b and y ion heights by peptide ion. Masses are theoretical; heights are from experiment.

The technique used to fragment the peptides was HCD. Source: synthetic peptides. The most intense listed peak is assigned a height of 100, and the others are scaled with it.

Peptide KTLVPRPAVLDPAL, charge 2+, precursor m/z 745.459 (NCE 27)
132.102 : 2 "y1"
203.139 : 5 "y2"
230.150 : 7 "b2"
300.192 : 97 "y3"
343.234 : 4 "b3"
415.219 : 13 "y4"
442.302 : 26 "b4"
481.811 : 2 "b9^2"
528.303 : 2 "y5"
538.353 : 5 "b10^2"
595.866 : 44 "b11^2"
630.887 : 2 "y12^2"
644.393 : 18 "b12^2"
679.911 : 49 "b13^2"
695.456 : 3 "b6"
795.461 : 2 "y8"
863.546 : 1 "b8"
962.615 : 10 "b9"
1048.615 : 57 "y10"
1075.699 : 17 "b10"
1147.683 : 9 "y11"
1190.726 : 100 "b11"
1260.767 : 14 "y12"
1358.815 : 2 "b13"
1361.815 : 16 "y13"

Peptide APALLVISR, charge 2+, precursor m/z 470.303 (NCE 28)
169.097 : 38 "b2"
175.119 : 4 "y1"
240.134 : 31 "b3"
262.151 : 5 "y2"
294.197 : 1 "y5^2"
350.739 : 1 "y6^2"
353.218 : 23 "b4"
375.235 : 19 "y3"
434.784 : 100 "y8^2"
466.302 : 10 "b5"
474.303 : 52 "y4"
565.371 : 5 "b6"
587.388 : 70 "y5"
678.455 : 1 "b7"
700.472 : 38 "y6"
771.509 : 59 "y7"
868.561 : 5 "y8"

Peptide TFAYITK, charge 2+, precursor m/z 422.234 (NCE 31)
147.113 : 20 "y1"
248.160 : 46 "y2"
249.123 : 23 "b2"
320.160 : 4 "b3"
361.245 : 20 "y3"
371.710 : 4 "y6^2"
524.308 : 20 "y4"
595.345 : 100 "y5"
742.413 : 19 "y6"

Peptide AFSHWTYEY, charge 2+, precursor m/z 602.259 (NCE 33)
182.081 : 100 "y1"
219.113 : 4 "b2"
306.145 : 1 "b3"
311.124 : 3 "y2"
365.669 : 1 "b6^2"
443.204 : 25 "b4"
447.201 : 1 "b7^2"
474.187 : 1 "y3"
629.283 : 27 "b5"
730.331 : 37 "b6"
761.314 : 1 "y5"
893.394 : 19 "b7"
985.405 : 1 "y7"
1022.437 : 15 "b8"

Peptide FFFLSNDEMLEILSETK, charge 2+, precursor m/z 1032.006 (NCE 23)
295.144 : 68 "b2"
442.213 : 100 "b3"
464.235 : 50 "y4"
577.319 : 15 "y5"
690.403 : 23 "y6"
819.446 : 17 "y7"
884.937 : 44 "y15^2"
1192.613 : 17 "y10"
1421.683 : 16 "y12"
1508.715 : 69 "y13"
1621.799 : 15 "y14"

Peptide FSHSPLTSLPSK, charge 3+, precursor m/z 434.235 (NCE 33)
147.113 : 27 "y1"
166.102 : 3 "y3^2"
222.644 : 1 "y4^2"
234.145 : 23 "y2"
235.108 : 6 "b2"
278.629 : 9 "b5^2"
316.684 : 1 "y6^2"
331.198 : 100 "y3"
335.171 : 1 "b6^2"
372.167 : 6 "b3"
385.695 : 2 "b7^2"
444.282 : 11 "y4"
459.199 : 17 "b4"
531.314 : 18 "y5"
556.251 : 6 "b5"
632.361 : 24 "y6"
669.336 : 7 "b6"
745.445 : 1 "y7"
770.383 : 2 "b7"
857.415 : 2 "b8"

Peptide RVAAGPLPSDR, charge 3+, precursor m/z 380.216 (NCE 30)
175.119 : 12 "y1"
228.140 : 1 "b5^2"
237.619 : 11 "y4^2"
276.666 : 1 "b6^2"
290.146 : 1 "y2"
327.214 : 1 "b3"
377.178 : 11 "y3"
398.251 : 3 "b4"
455.272 : 100 "b5"
474.231 : 62 "y4"
552.325 : 1 "b6"
587.315 : 3 "y5"
665.409 : 4 "b7"
684.367 : 1 "y6"

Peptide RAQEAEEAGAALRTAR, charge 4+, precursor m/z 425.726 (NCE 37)
175.119 : 32 "y1"
178.606 : 4 "b3^2"
228.146 : 23 "b2"
243.127 : 1 "b4^2"
246.156 : 4 "y2"
278.646 : 2 "b5^2"
308.698 : 4 "y5^2"
344.217 : 14 "y6^2"
347.204 : 11 "y3"
356.204 : 49 "b3"
379.735 : 11 "y7^2"
408.246 : 75 "y8^2"
443.764 : 79 "y9^2"
485.247 : 100 "b4"
503.305 : 5 "y4"
508.286 : 51 "y10^2"
556.284 : 37 "b5"
572.807 : 28 "y11^2"
608.326 : 6 "y12^2"
685.326 : 28 "b6"
814.369 : 10 "b7"

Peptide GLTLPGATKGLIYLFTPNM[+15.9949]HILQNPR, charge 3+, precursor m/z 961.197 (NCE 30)
171.113 : 15 "b2"
175.119 : 11 "y1"
272.160 : 100 "b3"
385.245 : 10 "b4"
386.215 : 17 "y3"
439.254 : 4 "y7^2"
512.771 : 3 "y8^2"
514.273 : 15 "y4"
618.319 : 64 "y10^2"
627.357 : 31 "y5"
668.843 : 20 "y11^2"
699.921 : 4 "b14^2"
740.441 : 19 "y6"
742.377 : 10 "y12^2"
877.500 : 15 "y7"
880.451 : 5 "y14^2"
1022.046 : 4 "y17^2"
1024.536 : 5 "y8"
1071.574 : 4 "b20^2"
1122.688 : 6 "b12"
1136.617 : 10 "y19^2"
1138.579 : 4 "y9"
1235.631 : 51 "y10"
1249.173 : 61 "y22^2"
1336.679 : 19 "y11"

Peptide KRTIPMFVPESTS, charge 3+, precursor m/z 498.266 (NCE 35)
104.052 : 1 "Imm-M"
106.050 : 100 "y1"
193.629 : 1 "b3^2"
207.098 : 38 "y2"
250.171 : 3 "b4^2"
285.203 : 9 "b2"
294.130 : 2 "y3"
298.698 : 22 "b5^2"
364.218 : 22 "b6^2"
386.251 : 3 "b3"
437.752 : 55 "b7^2"
487.286 : 72 "b8^2"
499.335 : 24 "b4"
520.225 : 6 "y5"
535.813 : 7 "b9^2"
596.388 : 3 "b5"
600.334 : 8 "b10^2"
643.850 : 2 "b11^2"
694.374 : 1 "b12^2"
727.428 : 16 "b6"
874.497 : 30 "b7"
973.565 : 59 "b8"
1199.661 : 1 "b10"